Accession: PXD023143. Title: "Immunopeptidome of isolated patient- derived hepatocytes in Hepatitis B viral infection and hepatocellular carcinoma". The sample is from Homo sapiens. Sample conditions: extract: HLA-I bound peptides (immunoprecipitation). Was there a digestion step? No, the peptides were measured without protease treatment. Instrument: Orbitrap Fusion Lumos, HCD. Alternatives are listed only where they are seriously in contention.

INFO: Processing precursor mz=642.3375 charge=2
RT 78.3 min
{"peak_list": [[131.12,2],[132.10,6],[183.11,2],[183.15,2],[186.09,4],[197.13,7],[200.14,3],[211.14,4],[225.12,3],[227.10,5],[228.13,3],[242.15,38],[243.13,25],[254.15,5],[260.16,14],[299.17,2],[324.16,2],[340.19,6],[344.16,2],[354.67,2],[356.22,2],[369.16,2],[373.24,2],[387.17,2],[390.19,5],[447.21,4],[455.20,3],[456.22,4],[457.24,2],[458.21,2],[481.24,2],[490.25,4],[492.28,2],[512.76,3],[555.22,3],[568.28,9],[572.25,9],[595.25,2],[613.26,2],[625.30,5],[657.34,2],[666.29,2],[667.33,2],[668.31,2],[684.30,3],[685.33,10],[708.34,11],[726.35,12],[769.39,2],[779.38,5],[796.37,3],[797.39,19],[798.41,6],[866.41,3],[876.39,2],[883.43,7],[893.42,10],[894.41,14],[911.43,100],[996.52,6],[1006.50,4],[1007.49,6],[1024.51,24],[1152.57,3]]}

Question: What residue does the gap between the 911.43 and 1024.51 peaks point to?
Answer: A gap of 113.08 fits leucine or isoleucine (L/I), residue mass 113.08.

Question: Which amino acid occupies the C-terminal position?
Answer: L/I, that is, leucine or isoleucine.

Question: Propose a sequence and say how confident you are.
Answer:
1) LPEPMGTANIQL | probable, 95%
2) PLEPMGTANIQL | outside chance, 5%
The order of two neighbouring residues is in doubt.

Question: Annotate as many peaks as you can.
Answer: 911.43 [b9+], 242.15 [y2-H2O+], 243.13 [y2-NH3+], 1024.51 [b10+], 797.39 [b8+], 260.16 [y2+], 894.41 [b9-NH3+], 726.35 [b7+], 708.34 [b7-H2O+], 893.42 [b9-H2O+], 568.28 [b5+], 572.25 [internal PMGTAN], 883.43 [a9+], 132.10 [y1+], 1007.49 [b10-NH3+], 340.19 [b3+], 996.52 [a10+], 779.38 [b8-H2O+], 227.10 [internal PE], 625.30 [b6+], 186.09 [internal AN], 1006.50 [b10-H2O+], 211.14 [b2+], 1152.57 [b11+], 200.14 [internal NI-CO], 455.20 [internal PEPM], 228.13 [internal NI], 613.26 [internal PEPMGT], 387.17 [internal PMGT], 183.15 [a2+], 769.39 [a8+], 458.21 [internal PMGTA], 356.22 [y3-NH3+], 324.16 [internal PEP], 373.24 [y3+], 344.16 [internal GTAN], 299.17 [internal ANI]

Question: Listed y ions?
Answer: y1, y2 and y3.

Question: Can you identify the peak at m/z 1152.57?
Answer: The peak at m/z 1152.57 is assigned to b11+, which represents the first 11 residues (LPEPMGTANIQ), charge 1+.

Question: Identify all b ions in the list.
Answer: b2, b3, b5, b6, b7, b8, b9, b10 and b11.

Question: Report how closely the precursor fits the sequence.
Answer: Theoretical m/z 642.3368; mass error +1.0 ppm.